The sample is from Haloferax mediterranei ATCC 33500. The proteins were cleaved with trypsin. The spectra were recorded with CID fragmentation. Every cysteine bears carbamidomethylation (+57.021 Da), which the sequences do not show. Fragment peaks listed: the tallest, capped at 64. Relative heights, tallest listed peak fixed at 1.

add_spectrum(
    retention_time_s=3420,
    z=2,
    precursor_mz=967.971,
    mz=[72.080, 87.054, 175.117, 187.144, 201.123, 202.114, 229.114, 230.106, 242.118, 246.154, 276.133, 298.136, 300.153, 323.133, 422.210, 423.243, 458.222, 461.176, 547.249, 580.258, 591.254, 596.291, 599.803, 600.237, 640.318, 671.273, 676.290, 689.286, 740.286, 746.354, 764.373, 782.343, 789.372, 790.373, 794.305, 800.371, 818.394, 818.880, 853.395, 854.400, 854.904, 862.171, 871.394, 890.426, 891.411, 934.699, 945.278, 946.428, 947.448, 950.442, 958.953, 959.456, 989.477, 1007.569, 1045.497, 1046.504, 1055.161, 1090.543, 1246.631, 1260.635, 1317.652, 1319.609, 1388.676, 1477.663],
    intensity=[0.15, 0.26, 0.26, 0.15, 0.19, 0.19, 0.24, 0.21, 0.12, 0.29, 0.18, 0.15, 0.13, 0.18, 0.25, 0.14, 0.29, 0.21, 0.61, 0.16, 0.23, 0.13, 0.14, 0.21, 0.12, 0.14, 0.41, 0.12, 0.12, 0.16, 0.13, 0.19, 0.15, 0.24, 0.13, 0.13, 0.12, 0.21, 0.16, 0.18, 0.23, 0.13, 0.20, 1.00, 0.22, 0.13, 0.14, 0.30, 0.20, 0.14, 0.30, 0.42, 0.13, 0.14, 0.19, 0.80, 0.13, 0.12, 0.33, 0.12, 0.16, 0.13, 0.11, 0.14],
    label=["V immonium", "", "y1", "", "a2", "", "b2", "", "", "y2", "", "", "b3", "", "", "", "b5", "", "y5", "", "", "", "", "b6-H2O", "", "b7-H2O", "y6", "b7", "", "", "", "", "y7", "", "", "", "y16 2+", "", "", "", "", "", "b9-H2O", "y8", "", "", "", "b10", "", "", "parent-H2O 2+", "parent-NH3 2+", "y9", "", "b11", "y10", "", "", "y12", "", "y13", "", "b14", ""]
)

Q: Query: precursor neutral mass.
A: A neutral mass of 1933.927 Da follows from (m/z − 1.00728) × 2.

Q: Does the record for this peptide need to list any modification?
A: No modifications to list.

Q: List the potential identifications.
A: EVAGTCASLGVTIEGEDAR
Chance of being right: 90%
Other candidates: n/a

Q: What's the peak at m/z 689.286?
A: You are looking at b7 at m/z 689.286, which corresponds to the first 7 residues (EVAGTCA), charge 1+.

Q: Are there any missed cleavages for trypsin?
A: Zero missed sites.

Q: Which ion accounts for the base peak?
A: m/z 890.426 is y8: the last 8 residues (TIEGEDAR), charge 1+.

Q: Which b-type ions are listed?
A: b2, b3, b5, b7, b10, b11 and b14.